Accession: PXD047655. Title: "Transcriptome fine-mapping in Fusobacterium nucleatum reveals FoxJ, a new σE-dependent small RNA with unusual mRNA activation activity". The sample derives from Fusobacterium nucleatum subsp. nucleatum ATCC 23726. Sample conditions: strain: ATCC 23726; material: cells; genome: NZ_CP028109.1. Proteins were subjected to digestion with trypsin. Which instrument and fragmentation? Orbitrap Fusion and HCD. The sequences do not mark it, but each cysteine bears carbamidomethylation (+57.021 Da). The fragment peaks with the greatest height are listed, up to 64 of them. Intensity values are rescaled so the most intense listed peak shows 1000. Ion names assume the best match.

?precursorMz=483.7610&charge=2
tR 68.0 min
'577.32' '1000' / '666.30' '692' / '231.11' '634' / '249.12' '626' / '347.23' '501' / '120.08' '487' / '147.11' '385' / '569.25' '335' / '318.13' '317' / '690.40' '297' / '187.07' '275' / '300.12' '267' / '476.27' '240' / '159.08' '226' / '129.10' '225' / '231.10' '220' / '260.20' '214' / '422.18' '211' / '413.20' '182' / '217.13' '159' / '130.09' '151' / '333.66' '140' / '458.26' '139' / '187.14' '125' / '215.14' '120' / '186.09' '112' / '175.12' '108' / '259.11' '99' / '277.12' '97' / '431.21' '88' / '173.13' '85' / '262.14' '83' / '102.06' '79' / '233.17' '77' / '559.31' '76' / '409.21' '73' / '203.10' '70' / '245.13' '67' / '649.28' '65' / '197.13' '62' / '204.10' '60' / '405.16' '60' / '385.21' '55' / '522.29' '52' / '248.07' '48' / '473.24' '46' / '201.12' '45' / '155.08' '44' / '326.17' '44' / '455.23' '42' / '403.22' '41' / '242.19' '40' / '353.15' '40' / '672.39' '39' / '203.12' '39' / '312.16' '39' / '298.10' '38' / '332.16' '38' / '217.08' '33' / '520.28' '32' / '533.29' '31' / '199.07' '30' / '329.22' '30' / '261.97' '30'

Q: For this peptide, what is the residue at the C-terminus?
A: K, that is, lysine.

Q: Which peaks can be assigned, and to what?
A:
mz,ion
577.32,y5
249.12,a2
347.23,y3
120.08,imm F
147.11,y1
318.13,int. TES
690.40,y6
300.12,int. TES-H2O
476.27,y4
129.10,y1-H2O
231.10,int. TE
260.20,y2
130.09,y1-NH3
458.26,y4-H2O
187.14,int. IT-CO
215.14,int. IT
259.11,b2-H2O
277.12,b2
431.21,int. ITES
173.13,int. SL-CO
102.06,a1
559.31,y5-H2O
203.10,int. TE-CO
197.13,int. IT-H2O
473.24,b4-H2O
201.12,int. SL
242.19,y2-H2O
672.39,y6-H2O
217.08,int. ES
199.07,int. ES-H2O
329.22,y3-H2O

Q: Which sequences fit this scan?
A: EFITESLK
Estimated confidence: 0.99

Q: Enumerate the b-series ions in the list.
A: b2.

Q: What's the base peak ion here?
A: The peak at m/z 577.32 is assigned to y5, which represents the last 5 residues (TESLK), charge 1+.

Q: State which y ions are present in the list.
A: y1, y2, y3, y4, y5 and y6.

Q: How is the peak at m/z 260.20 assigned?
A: m/z 260.20 is identified as y2, representing the last 2 residues (LK), charge 1+.